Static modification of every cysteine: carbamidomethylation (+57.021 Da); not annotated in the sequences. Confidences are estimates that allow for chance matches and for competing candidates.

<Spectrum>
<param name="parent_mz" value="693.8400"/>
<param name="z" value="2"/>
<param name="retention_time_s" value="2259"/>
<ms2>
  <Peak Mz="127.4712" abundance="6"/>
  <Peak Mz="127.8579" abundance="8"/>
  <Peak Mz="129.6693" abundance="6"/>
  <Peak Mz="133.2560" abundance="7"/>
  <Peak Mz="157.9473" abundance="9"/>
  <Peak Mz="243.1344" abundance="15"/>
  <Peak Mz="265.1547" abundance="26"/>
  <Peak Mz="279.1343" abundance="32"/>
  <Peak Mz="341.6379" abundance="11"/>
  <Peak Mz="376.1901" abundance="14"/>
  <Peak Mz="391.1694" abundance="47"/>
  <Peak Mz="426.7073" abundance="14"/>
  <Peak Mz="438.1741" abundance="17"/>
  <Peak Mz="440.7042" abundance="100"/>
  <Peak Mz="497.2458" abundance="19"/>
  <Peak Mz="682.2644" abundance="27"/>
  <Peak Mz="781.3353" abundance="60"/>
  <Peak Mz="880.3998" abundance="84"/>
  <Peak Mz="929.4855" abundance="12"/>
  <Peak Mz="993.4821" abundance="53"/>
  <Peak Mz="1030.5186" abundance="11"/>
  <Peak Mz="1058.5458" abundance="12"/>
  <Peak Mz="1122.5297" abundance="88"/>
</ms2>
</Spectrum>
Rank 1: HGDGAPM[Oxidation]VVIEFV - very strong
Explained intensity: 85%; Backbone bonds with an ion: 6 of 12; Source protein: Large ribosomal subunit protein bL17 (rplQ, A0A0D8FXQ4); Location: 106-118; Protein's organism: Ferrimicrobium acidiphilum; Precursor neutral mass: 1385.665 Da
Interpreted peaks: {"265.15": "y(2) +FV", "438.17": "b(5)", "682.26": "b(7) +PM[Oxidation]", "341.64": "b(7)++", "781.34": "b(8) +V", "391.17": "b(8)++", "880.40": "b(9) +V", "440.70": "b(9)++", "993.48": "b(10) +I", "497.25": "b(10)++", "1122.53": "b(11) +E", "376.19": "y(3)-H2O", "929.49": "b(10)-CH4SO", "243.13": "int IE"}

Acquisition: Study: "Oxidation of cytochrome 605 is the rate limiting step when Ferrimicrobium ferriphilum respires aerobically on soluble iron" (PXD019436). This sample is of Ferrimicrobium acidiphilum DSM 19497 origin. Proteolysis was carried out with trypsin. MS2 spectra: HCD, acquired on Orbitrap Fusion.